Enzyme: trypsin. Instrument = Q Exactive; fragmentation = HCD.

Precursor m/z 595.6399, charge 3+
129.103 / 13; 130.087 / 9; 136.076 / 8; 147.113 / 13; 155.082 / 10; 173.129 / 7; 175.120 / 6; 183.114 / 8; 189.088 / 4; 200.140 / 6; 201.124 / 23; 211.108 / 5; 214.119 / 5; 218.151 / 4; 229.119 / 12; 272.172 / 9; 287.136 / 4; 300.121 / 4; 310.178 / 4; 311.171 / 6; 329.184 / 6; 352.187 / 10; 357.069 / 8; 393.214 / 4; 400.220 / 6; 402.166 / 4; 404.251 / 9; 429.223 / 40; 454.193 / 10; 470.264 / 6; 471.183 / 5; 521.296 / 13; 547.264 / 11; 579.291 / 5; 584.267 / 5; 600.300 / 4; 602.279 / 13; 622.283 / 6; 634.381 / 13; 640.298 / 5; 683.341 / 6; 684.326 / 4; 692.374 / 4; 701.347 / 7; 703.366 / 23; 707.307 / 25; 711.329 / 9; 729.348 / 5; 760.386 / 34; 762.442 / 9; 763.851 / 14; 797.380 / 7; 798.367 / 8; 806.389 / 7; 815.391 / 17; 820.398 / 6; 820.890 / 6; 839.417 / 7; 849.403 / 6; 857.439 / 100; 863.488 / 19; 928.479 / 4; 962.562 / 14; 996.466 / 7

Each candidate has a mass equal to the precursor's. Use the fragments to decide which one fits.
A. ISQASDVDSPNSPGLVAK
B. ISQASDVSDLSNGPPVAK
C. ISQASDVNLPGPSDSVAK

Result: C, ISQASDVNLPGPSDSVAK. Matched fragment ions of the b and y series: 7 for A, 7 for B and 15 for C.

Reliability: confident
Peak identities: 129.103 is y1-H2O+; 130.087 is y1-NH3+; 147.113 is y1+; 155.082 is internal PG; 173.129 is a2+; 183.114 is b2-H2O+; 200.140 is y2-H2O+; 201.124 is b2+; 214.119 is internal VN; 218.151 is y2+; 287.136 is internal SQA; 300.121 is internal PSD; 311.171 is b3-H2O+; 329.184 is b3+; 352.187 is y7++; 400.220 is b4+; 402.166 is internal QASD; 404.251 is y4+; 429.223 is y9++; 454.193 is internal PGPSD; 584.267 is b6-H2O+; 602.279 is b6+; 683.341 is b7-H2O+; 684.326 is b7-NH3+; 701.347 is b7+; 703.366 is y7+; 760.386 is y8+; 797.380 is b8-H2O+; 798.367 is b8-NH3+; 815.391 is b8+; 857.439 is y9+; 928.479 is b9+